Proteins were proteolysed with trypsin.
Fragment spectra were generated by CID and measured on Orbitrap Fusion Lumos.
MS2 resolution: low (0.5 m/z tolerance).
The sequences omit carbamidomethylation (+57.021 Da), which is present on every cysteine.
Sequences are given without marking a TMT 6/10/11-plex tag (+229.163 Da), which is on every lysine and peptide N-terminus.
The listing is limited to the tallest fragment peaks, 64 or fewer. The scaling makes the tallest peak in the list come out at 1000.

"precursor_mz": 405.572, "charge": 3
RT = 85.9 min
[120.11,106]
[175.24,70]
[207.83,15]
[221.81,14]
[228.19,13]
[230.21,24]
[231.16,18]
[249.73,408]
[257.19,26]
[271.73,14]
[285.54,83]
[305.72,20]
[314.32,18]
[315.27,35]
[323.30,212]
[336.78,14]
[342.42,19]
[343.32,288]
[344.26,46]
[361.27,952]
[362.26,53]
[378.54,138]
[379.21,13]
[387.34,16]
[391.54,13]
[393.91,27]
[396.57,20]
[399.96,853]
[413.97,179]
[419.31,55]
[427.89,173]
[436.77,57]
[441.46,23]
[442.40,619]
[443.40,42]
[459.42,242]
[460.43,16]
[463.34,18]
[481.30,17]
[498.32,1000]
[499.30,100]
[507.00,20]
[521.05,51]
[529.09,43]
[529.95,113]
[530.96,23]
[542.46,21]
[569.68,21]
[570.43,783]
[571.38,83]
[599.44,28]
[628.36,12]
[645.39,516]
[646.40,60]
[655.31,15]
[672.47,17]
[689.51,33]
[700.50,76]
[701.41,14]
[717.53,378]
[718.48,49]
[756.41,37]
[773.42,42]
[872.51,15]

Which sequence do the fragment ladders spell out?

The precursor m/z of 405.572 at charge 3+ translates to a neutral mass of 1213.694 Da.

Starting from water plus a proton (19.018), the y series reads from the C-terminus:
y1 175.24: +156.22 = R
y2 361.27: +186.03 = W
y3 498.32: +137.05 = H
y4 645.39: +147.07 = F
y5 773.42: +128.03 = Q
y6 872.51: +99.09 = V
Final y -> MH+: 342.19 = L/I with the terminal +229.16

Stepping through the b ions from the N-terminus, beginning from a proton (1.007):
b1 343.32: +342.31 = L/I with the terminal +229.16
b2 442.40: +99.08 = V
b3 570.43: +128.03 = Q
b4 717.53: +147.10 = F
From the final b ion to the whole peptide (MH+ minus water): 479.16 = a stretch that the mass alone does not identify

Answer: the peptide is IVQFHWR, with calculated mass 1213.692 Da. The masses do not tell L from I, so that choice is not read from the ladders.

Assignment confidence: 0.99
Fragment ions: 120.11: F immonium, 175.24: y1, 249.73: y3 2+, 315.27: a1, 323.30: y4 2+, 343.32: b1, 361.27: y2, 362.26: y2 M+1, 399.96: precursor-H2O 3+, 427.89: b5 2+, 436.77: y6 2+, 442.40: b2, 443.40: b2 M+1, 498.32: y3, 499.30: y3 M+1, 521.05: b6 2+, 542.46: a3, 570.43: b3, 571.38: b3 M+1, 645.39: y4, 646.40: y4 M+1, 700.50: b4-NH3, 701.41: b4-NH3 M+1, 717.53: b4, 718.48: b4 M+1, 756.41: y5-NH3, 773.42: y5, 872.51: y6